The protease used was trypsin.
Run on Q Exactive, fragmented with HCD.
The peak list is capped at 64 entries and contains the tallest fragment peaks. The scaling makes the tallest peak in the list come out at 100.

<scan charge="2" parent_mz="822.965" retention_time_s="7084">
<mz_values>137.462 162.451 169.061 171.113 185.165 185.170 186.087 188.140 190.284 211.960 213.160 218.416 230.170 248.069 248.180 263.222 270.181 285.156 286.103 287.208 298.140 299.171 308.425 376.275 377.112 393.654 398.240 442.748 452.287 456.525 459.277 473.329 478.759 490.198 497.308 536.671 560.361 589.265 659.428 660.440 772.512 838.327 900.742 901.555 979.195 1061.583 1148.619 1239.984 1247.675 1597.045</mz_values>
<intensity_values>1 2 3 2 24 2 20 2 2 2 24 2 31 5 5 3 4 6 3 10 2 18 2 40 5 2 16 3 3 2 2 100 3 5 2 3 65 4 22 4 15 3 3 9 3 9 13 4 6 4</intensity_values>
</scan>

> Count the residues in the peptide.
Its length is 13 residues.

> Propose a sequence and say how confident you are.
VLGQVSC[+57.0215]ELVSPK[+229.1629] (0.99)

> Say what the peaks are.
ion	m/z
int(LG)	171.113
a2	185.165
int(GQ)	186.087
b2	213.160
whole tag	230.170
int(SC[+57.0215])	248.069
b3	270.181
int(GQV)	285.156
int(LGQ)	299.171
y1	376.275
int(SC[+57.0215]E)	377.112
b4	398.240
y2	473.329
int(SC[+57.0215]EL)	490.198
b5	497.308
y3	560.361
y4	659.428
y5	772.512
y6	901.555
y7	1061.583
y8	1148.619
y9	1247.675

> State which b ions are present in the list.
b2, b3, b4 and b5.